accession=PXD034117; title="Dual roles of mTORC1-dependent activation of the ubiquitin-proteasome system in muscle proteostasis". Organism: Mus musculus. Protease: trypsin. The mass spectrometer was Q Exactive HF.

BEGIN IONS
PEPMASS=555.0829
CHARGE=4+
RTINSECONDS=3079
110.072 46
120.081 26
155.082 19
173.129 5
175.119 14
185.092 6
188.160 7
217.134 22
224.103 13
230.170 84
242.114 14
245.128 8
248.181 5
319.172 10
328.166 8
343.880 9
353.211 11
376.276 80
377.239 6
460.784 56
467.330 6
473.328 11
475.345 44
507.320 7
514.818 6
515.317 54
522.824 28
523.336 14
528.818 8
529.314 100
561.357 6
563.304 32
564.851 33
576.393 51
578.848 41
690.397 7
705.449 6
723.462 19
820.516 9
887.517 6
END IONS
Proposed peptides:
  (tmt)-FADK(tmt)HVPGSPFTVK(tmt)	0.99
Molecular formula: C96[13C]12H168N21[15N]3O25
Calculated mass: 2216.2926 Da
Intensity explained: 75%
Backbone bonds with an ion: 10 of 13
Protein match: Filamin-C (Flnc, Q8VHX6)
Location: 2115-2128
Taxon: Mus musculus
Residues whose order the peaks leave open: A2-D3, P7-S9
Ion assignments: 110.072 [Imm-H] | 120.081 [Imm-F] | 155.082 [int. PG] | 185.092 [int. SP] | 217.134 [int. PF-CO] | 224.103 [int. PGS-H2O] | 230.170 [whole tag] | 242.114 [int. PGS] | 245.128 [int. PF] | 353.211 [b(5)+++] | 376.276 [y(1)] | 377.239 [b(1)] | 460.784 [b(4)++] | 475.345 [y(2)] | 529.314 [b(5)++] | 563.304 [b(3)] | 576.393 [y(3)] | 578.848 [b(6)++] | 690.397 [b(9)-H2O++] | 705.449 [y(4)-H2O] | 723.462 [y(4)] | 820.516 [y(5)]